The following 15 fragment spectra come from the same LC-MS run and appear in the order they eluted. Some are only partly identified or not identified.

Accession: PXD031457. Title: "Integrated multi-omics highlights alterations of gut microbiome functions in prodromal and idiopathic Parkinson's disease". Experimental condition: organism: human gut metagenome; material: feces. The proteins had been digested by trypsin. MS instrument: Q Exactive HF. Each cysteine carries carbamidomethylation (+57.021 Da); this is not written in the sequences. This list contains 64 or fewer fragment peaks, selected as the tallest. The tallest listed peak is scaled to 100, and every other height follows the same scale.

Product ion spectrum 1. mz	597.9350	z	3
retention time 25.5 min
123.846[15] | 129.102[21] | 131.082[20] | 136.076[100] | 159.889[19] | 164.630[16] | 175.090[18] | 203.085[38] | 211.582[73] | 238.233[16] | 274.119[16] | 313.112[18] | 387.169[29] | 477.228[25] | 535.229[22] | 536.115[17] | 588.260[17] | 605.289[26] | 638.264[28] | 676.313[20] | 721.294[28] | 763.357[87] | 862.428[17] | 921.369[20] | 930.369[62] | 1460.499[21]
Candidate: NGSHQNYEVSAQGGSEK
ID confidence: strong
Matched intensity: 49%; Cleavages seen: 5 of 16; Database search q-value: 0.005
Peak annotations: imm(Y) at 136.076; y8 at 763.357; b8 at 930.369; b6 at 638.264; y6 at 605.289; y5 at 477.228; y1-18 at 129.102; y6-17 at 588.260; y9 at 862.428

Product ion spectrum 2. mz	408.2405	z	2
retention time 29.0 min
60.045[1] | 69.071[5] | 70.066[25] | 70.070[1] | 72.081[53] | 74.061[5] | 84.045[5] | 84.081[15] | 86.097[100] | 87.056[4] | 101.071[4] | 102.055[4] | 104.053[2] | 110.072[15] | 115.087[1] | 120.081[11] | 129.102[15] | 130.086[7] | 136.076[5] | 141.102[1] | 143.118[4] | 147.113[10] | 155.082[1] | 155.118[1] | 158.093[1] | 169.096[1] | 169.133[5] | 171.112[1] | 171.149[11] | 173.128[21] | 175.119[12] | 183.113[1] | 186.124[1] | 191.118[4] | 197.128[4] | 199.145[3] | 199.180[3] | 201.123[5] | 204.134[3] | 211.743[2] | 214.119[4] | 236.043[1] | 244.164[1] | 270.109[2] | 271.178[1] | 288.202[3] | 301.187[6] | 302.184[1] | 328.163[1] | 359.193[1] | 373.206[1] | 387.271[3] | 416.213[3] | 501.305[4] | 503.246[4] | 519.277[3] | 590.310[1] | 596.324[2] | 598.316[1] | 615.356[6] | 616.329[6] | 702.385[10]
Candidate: SLTRGPGK
ID confidence: very weak
Peak annotations: imm(L/I) at 86.097; imm(P) at 70.066; a2 at 173.128; y1-18 at 129.102; imm(K-17) at 84.081; y1 at 147.113; y1-17 at 130.086; y6 at 615.356; y3 at 301.187; imm(T) at 74.061; b2 at 201.123; y2 at 204.134; b2-18 at 183.113; y2-18 at 186.124; int GP at 155.082; a1 at 60.045

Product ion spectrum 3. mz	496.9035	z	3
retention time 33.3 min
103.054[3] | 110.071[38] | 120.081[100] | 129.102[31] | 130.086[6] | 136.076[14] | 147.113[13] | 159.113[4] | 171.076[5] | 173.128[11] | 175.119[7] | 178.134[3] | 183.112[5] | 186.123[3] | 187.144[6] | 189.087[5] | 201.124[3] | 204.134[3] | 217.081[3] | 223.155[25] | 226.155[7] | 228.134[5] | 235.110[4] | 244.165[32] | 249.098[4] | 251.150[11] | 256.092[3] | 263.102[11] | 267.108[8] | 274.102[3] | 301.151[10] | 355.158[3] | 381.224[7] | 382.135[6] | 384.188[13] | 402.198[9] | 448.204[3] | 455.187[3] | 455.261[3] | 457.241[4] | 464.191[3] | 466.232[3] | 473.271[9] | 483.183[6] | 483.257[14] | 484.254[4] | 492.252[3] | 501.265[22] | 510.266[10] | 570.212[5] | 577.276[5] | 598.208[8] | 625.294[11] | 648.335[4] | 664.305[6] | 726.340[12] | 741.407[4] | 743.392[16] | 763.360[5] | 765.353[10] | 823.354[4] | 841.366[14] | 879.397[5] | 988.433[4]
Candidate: unidentified

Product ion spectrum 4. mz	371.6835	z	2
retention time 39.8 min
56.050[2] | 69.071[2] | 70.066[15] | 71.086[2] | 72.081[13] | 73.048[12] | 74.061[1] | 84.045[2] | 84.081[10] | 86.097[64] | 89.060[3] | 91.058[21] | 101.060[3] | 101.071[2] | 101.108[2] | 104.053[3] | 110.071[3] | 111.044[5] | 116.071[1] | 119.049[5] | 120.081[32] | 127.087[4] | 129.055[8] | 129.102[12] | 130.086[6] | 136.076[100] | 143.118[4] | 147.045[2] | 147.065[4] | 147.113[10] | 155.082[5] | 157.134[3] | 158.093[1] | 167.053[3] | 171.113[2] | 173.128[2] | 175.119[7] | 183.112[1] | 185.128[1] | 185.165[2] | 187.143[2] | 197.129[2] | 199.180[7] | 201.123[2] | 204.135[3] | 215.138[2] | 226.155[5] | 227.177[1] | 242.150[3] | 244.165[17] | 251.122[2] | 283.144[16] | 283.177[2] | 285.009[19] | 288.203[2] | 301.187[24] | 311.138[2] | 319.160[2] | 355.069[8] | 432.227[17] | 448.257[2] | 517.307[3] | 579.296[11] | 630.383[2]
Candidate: no confident match

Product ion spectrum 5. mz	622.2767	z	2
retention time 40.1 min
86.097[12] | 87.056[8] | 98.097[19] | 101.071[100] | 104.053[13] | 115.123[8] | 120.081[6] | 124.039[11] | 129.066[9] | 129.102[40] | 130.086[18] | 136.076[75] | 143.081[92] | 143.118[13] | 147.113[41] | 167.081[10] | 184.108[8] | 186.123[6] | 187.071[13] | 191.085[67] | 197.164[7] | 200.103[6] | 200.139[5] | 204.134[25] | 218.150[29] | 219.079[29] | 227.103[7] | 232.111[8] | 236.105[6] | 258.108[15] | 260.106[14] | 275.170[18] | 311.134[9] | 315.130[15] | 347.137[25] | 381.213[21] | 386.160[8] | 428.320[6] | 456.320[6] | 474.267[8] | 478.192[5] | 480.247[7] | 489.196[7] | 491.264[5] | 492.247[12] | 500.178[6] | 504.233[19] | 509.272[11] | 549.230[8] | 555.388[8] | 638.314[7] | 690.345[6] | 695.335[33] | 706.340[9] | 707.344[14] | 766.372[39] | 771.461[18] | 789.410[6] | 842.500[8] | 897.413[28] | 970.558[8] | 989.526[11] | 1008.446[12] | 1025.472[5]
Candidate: no confident match

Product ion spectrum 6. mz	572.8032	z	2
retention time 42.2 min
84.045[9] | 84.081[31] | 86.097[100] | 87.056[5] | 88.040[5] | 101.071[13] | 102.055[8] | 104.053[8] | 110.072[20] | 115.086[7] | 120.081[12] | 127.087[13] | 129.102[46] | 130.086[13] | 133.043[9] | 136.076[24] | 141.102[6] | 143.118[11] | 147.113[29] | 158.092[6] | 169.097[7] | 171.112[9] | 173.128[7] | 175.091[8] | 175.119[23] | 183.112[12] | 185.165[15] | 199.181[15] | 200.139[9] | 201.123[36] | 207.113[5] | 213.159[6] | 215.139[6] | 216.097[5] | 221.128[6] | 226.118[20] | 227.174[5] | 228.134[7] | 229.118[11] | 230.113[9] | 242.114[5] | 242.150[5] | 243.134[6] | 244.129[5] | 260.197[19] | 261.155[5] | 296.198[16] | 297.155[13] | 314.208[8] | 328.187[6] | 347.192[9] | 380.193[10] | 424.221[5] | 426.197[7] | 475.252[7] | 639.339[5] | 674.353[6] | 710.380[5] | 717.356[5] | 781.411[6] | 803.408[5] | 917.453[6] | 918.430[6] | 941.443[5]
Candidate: EVIEHLYNK
ID confidence: strong
Matched intensity: 49%; Cleavages seen: 6 of 8; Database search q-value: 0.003
Peak annotations: imm(L/I) at 86.097; y1-18 at 129.102; a2 at 201.123; imm(K-17) at 84.081; y1 at 147.113; imm(Y) at 136.076; imm(H) at 110.072; y1-17 at 130.086; b2 at 229.118; int IEH at 380.193; imm(E-18) at 84.045; a3 at 314.208; a1 at 102.055; y5 at 674.353; y2 at 261.155; y3 at 424.221; y2-17 at 244.129; imm(N) at 87.056; y6 at 803.408

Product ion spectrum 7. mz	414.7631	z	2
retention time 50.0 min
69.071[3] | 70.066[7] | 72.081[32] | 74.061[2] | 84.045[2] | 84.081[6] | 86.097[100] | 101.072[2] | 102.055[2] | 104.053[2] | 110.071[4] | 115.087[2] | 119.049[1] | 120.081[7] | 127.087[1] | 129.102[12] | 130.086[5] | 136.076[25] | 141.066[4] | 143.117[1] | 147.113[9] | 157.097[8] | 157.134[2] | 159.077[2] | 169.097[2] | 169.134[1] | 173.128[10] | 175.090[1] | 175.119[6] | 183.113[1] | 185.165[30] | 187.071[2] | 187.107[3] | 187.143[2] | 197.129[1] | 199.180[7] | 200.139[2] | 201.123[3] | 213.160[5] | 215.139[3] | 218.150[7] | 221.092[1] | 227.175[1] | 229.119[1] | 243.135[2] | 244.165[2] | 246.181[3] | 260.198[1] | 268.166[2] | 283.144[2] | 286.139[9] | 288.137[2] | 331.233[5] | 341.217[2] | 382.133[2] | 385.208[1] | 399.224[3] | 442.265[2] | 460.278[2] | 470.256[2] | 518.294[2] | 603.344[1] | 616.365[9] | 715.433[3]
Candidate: IVGVELAK
ID confidence: strong
Matched intensity: 68%; Cleavages seen: 6 of 7; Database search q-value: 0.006
Peak annotations: imm(L/I) at 86.097; imm(V) at 72.081; a2 at 185.165; y1-18 at 129.102; y1 at 147.113; y6 at 616.365; int GVE at 286.139; int VG at 157.097; y2 at 218.150; imm(K-17) at 84.081; b2 at 213.160; y3 at 331.233; y1-17 at 130.086; int EL-28 at 215.139; y2-17 at 201.123; int GVEL at 399.224; y7 at 715.433; y4-18 at 442.265; int EL at 243.135; imm(E) at 102.055; y4 at 460.278; y2-18 at 200.139; imm(E-18) at 84.045; int VE at 229.119; int VGVE at 385.208

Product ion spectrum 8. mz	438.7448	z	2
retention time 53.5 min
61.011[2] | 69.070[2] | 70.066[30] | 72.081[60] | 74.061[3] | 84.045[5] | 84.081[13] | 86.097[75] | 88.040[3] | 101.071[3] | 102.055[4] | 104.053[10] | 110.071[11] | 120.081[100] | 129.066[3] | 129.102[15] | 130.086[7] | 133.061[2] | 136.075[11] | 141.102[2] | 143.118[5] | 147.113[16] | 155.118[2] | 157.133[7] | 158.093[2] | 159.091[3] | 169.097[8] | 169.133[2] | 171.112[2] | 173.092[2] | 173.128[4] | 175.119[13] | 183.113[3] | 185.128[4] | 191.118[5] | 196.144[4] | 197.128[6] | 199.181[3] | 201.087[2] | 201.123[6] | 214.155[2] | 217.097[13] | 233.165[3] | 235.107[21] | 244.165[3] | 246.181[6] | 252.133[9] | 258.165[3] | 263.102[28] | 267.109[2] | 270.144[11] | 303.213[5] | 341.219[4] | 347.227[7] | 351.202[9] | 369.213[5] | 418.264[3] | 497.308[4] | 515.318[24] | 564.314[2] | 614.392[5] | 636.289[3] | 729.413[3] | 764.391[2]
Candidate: no reliable match

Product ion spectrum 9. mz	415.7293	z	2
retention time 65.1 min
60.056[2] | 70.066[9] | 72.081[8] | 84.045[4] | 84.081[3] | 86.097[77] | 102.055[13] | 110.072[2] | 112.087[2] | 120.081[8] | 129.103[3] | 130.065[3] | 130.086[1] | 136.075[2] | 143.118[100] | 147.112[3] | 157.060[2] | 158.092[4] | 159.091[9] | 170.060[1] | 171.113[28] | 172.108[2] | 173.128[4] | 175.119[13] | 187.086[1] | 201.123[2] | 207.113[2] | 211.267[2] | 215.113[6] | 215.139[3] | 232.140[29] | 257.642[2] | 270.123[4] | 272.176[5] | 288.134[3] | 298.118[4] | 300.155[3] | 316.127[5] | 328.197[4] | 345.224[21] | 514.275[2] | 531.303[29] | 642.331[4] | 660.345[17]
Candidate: GLEWLGR
ID confidence: very weak
Competing matches: GIEWLGR - very weak; GLEWIGR - very weak
Mass alone cannot separate the I and L versions.
Peak annotations for the leading candidate: a2 at 143.118; imm(L/I) at 86.097; y2 at 232.140; y4 at 531.303; b2 at 171.113; y3 at 345.224; y5 at 660.345; y1 at 175.119; imm(E) at 102.055; imm(W) at 159.091; y2-17 at 215.113; int EW at 316.127; y5-18 at 642.331; imm(E-18) at 84.045; int EW-18 at 298.118; y1-17 at 158.092; y3-17 at 328.197; int EW-28 at 288.134; b3 at 300.155; imm(R-17) at 112.087; y4-17 at 514.275; y4-17(2+) at 257.642

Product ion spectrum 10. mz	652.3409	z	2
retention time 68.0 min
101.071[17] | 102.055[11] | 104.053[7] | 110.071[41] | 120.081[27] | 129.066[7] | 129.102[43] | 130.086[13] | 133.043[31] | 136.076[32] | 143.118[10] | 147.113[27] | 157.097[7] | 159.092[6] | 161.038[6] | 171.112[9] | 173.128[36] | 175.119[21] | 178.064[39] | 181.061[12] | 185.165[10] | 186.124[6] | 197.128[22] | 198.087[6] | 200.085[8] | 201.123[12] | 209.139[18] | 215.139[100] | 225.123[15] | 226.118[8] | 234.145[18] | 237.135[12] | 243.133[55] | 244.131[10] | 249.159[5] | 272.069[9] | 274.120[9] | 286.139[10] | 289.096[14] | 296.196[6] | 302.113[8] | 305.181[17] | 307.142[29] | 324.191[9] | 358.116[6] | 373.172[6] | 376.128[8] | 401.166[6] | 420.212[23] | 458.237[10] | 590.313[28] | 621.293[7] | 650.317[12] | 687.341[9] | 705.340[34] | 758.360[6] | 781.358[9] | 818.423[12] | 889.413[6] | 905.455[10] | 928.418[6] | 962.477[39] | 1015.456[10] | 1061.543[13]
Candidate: not identified

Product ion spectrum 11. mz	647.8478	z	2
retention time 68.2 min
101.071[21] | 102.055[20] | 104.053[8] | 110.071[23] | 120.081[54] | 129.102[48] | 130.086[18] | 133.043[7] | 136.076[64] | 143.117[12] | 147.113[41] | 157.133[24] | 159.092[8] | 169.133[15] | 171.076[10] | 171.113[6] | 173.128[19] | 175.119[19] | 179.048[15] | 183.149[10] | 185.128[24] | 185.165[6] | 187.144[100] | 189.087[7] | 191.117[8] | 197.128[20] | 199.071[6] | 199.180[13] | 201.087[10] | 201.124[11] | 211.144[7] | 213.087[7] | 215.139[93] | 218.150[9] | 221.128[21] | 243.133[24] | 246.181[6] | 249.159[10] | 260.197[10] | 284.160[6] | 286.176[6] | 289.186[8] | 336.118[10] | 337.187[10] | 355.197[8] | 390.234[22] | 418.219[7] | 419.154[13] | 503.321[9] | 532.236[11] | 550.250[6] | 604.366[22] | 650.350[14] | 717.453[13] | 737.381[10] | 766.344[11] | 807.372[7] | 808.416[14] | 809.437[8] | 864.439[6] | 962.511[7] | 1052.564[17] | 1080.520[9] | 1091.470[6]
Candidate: no peptide assigned

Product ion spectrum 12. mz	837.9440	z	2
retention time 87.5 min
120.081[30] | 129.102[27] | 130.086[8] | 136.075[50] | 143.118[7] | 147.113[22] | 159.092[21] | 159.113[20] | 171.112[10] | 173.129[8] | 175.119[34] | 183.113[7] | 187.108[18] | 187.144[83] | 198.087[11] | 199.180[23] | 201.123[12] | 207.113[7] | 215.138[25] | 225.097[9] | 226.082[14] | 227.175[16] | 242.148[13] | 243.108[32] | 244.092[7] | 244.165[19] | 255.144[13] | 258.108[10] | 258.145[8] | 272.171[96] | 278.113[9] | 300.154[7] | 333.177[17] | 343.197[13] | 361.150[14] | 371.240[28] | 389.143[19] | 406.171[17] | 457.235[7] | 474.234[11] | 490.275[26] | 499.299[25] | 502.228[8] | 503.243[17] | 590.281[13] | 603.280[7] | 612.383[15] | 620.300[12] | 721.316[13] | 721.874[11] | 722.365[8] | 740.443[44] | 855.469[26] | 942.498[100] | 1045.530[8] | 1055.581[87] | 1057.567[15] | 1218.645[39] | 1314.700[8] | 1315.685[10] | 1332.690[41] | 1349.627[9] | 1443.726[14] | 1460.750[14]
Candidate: unassigned

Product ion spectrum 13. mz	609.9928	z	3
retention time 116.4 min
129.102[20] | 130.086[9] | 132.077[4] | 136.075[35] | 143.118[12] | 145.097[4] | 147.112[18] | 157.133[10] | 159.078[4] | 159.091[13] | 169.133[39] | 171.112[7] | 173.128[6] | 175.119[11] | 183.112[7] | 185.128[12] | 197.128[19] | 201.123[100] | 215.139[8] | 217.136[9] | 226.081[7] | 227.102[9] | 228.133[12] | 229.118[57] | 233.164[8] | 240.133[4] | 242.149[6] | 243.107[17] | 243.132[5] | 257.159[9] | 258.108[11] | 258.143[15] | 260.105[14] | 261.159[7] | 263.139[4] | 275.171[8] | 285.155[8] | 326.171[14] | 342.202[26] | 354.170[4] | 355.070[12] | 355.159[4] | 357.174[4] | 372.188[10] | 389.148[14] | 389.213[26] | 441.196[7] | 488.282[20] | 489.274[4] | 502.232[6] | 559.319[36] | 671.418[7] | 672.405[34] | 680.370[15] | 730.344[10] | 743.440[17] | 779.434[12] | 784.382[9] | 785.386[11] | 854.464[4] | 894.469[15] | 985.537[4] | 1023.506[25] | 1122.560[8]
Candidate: no reliable match

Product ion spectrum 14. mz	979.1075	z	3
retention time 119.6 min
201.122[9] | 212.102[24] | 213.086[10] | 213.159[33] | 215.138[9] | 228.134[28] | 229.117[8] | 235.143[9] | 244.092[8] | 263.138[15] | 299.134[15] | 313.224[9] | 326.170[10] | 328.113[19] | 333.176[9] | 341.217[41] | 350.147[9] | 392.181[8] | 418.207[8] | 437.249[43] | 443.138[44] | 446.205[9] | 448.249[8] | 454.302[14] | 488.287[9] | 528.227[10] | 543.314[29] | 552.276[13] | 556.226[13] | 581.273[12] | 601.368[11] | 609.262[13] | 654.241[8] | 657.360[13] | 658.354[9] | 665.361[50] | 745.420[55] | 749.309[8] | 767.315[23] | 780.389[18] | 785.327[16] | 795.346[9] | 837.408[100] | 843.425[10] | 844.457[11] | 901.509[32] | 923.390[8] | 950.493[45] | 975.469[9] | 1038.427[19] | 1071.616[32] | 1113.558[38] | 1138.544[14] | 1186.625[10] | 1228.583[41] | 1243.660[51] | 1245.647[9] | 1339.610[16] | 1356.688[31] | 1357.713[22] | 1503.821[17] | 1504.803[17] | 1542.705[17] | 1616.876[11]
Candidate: GTAPDDDIPNSFYWQDYLGDLDYVR
ID confidence: strong
Matched intensity: 45%; Cleavages seen: 9 of 24; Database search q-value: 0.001
Peak annotations: y7 at 837.408; y5 at 665.361; y8 at 950.493; int PDDD at 443.138; y3 at 437.249; y10 at 1228.583; y9 at 1113.558; b3-18 at 212.102; b8-18 at 767.315; int PDD at 328.113; y6 at 780.389; b8 at 785.327; y11-17 at 1339.610; int PNS at 299.134; int PDDDI at 556.226; y4 at 552.276; int PNSFY at 609.262; int DIP at 326.170; int PNSF at 446.205; int PNSFYW at 795.346; b7-18 at 654.241; int DYL at 392.181
Further peaks fit a co-eluting peptide: NLILFLGDGLGVPTVTATR (2+), giving b2 at 228.134; b3 at 341.217; y4 at 448.249; b4 at 454.302; b5 at 601.368; y7 at 745.420; y9 at 901.509; y11 at 1071.616; y13 at 1243.660; y15 at 1503.821

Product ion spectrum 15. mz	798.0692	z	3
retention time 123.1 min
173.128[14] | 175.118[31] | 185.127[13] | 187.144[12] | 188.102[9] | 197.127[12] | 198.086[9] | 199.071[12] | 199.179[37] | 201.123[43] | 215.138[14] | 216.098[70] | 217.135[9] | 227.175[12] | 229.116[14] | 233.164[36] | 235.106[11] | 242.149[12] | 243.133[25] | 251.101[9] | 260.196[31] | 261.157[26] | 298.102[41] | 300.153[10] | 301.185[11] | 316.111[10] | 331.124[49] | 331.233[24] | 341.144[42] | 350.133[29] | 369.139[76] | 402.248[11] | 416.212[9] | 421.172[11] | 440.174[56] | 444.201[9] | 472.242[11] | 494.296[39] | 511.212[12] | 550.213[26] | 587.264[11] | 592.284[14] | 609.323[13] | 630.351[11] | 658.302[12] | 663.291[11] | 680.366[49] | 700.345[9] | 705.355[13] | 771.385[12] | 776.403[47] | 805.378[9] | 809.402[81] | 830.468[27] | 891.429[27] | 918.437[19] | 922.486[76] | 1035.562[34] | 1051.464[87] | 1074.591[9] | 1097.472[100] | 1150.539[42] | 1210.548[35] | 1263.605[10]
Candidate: unidentified